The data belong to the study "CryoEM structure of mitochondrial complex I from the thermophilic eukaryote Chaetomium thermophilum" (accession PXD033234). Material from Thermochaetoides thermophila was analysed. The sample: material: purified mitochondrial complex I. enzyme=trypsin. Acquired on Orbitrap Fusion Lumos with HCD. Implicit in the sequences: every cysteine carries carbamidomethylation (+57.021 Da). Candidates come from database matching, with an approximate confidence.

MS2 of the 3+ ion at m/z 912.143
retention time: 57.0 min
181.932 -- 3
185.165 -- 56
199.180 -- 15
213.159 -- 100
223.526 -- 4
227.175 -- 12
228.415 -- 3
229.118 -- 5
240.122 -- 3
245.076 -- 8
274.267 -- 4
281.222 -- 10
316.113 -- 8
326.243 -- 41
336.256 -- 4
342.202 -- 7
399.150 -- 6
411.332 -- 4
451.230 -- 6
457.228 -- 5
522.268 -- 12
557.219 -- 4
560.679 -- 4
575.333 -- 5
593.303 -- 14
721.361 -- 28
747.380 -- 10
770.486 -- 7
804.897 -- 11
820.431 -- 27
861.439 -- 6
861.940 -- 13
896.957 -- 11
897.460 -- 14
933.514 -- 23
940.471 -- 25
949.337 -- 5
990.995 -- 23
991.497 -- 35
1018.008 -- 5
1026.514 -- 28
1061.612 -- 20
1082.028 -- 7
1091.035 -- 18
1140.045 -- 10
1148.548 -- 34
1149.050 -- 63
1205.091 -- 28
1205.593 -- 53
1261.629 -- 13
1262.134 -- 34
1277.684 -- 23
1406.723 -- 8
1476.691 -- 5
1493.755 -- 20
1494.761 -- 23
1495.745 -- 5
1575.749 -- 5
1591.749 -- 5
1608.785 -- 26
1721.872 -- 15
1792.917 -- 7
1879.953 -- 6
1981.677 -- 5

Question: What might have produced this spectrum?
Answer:
1. VLLLDEATSALDSESEKLVQAAFER 99%

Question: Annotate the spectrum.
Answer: 185.165 a2, 199.180 internal-LL-CO, 213.159 b2, 227.175 internal-LL, 229.118 internal-LD, 245.076 internal-DE, 316.113 internal-DEA, 326.243 b3, 342.202 internal-LLD, 451.230 y3, 522.268 y4, 593.303 y5, 721.361 y6, 747.380 y13++, 804.897 y14++, 820.431 y7, 861.439 y15++, 861.940 y15++ 13C, 896.957 y16++, 897.460 y16++ 13C, 933.514 y8, 940.471 y17++, 990.995 y18++, 991.497 y18++ 13C, 1018.008 y19-NH3++, 1026.514 y19++, 1061.612 y9, 1082.028 y20-H2O++, 1091.035 y20++, 1140.045 y21-NH3++, 1148.548 y21++, 1149.050 y21++ 13C, 1205.091 y22++, 1205.593 y22++ 13C, 1261.629 y23++, 1262.134 y23++ 13C, 1277.684 y11, 1406.723 y12, 1493.755 y13, 1494.761 y13 13C, 1591.749 y14-NH3, 1608.785 y14, 1721.872 y15, 1792.917 y16, 1879.953 y17